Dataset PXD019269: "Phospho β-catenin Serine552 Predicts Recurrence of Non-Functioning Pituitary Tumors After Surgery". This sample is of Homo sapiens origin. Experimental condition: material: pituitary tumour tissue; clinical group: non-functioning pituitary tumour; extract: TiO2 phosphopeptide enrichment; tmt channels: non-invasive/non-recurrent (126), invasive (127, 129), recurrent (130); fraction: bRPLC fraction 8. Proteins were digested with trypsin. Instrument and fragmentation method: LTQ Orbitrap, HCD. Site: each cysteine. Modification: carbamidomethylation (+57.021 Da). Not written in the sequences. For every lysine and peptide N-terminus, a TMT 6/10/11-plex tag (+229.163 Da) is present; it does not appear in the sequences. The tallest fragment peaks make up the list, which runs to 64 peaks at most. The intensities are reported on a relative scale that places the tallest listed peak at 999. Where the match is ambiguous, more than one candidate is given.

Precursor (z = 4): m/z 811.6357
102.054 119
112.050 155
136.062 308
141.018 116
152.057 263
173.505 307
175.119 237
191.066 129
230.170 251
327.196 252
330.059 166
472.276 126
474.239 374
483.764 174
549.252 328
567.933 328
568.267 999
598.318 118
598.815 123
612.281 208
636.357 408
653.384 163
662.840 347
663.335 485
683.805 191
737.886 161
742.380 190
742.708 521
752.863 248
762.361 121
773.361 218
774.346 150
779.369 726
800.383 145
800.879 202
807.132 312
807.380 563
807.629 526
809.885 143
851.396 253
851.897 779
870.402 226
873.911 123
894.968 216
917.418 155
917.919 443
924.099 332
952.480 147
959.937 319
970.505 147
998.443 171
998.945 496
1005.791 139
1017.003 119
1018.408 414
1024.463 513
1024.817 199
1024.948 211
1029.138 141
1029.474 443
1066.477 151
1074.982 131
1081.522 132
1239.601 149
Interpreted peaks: {"175.12": "y1 +R", "653.38": "y5", "327.20": "y5(2+)", "483.76": "y8(2+) +GQQ", "598.32": "y10(2+) +TQ", "662.84": "y11(2+) +E", "742.38": "y17(3+)", "474.24": "b2 +ED", "774.35": "b5 +GNE", "1018.41": "b7 +ED", "752.86": "b9(2+) +KE", "809.89": "b10(2+) +N", "873.91": "b11(2+) +Q", "959.94": "b13(2+) +GD", "1024.46": "b14(2+) +E", "1074.98": "b15(2+) +T", "636.36": "y5-NH3", "800.88": "b10-H2O(2+)", "1066.48": "b15-NH3(2+)", "807.13": "precursor-NH3(4+)", "1081.52": "precursor(3+)", "102.05": "imm(E)", "230.17": "whole tag", "598.82": "y10(2+)+i", "742.71": "y17(3+)+i", "807.38": "precursor-NH3(4+)+i", "807.63": "precursor-NH3(4+)+2i"}
Candidates, best first: {"EDGNEEDKENQGDETQGQQPPQRR selected as M+1": "low, 50%", "EDGNEEDKENQGDETQ[+0.9840]GQQPPQRR": "very low, 25%"}
Observed mass: 3242.514 Da (M+1 peak)